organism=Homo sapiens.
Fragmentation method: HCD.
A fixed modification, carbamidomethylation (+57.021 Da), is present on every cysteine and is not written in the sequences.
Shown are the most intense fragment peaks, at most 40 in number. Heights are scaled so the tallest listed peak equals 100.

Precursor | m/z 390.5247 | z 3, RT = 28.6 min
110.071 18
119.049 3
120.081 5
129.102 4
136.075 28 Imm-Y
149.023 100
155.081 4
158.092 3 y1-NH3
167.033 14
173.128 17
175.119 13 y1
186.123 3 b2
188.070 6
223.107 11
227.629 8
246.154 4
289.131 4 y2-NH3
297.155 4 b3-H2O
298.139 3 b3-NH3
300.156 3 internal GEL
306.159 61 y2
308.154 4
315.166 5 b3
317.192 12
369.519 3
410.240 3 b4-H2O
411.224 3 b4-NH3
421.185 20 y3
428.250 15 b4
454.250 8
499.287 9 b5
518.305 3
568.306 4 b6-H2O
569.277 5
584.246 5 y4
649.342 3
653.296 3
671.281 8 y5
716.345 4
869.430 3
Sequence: KGELASYDMR - confident
PTMs: none
Precursor error: -2.0 ppm
Explained intensity: 44%
Backbone bonds with an ion: 8 of 9
Source protein: Isocitrate dehydrogenase [NAD] subunit beta, mitochondrial (IDH3B, O43837)
Species: Homo sapiens
Order not fixed by the main ion series: K1-G2